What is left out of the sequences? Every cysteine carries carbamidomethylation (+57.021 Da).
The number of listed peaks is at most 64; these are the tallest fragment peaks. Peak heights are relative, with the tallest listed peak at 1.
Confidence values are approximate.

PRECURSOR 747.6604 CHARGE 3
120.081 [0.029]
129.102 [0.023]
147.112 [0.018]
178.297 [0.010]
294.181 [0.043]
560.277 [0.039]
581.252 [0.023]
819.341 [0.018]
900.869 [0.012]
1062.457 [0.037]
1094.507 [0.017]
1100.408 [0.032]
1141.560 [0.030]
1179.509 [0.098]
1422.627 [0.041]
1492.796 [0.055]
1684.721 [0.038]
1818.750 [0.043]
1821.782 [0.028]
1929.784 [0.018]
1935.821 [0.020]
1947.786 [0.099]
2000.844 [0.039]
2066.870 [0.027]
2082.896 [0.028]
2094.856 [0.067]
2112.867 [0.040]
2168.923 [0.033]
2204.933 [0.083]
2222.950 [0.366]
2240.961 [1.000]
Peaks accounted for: y1 +K = 147.112 | y2 +F = 294.181 | y11 = 1179.509 | y13 +KD = 1422.627 | y15 +FD = 1684.721 | y16 +H = 1821.782 | y17 +N = 1935.821 | y18 +F = 2082.896 | b7 = 819.341 | b9 +KD = 1062.457 | b17 = 1818.750 | b18 +E = 1947.786 | b19 +F = 2094.856 | y1-H2O = 129.102 | y11-H2O++ = 581.252 | b17-H2O++ = 900.869 | b18-H2O = 1929.784 | a19 = 2066.870 | prec = 2240.961 | imm(F) = 120.081
What it could be:
  ASFNHFDKDHGGALGPEEFK and a calcium ion in place of two protons (+37.947 Da), position not fixed by the fragments, 40%

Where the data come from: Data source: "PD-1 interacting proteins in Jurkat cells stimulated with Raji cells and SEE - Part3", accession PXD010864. Species sampled: Homo sapiens. The proteins had been digested by trypsin. Instrument | Orbitrap Fusion Lumos. These are deconvoluted peaks, so an ion of higher charge, the precursor included, can appear at its 1+ m/z.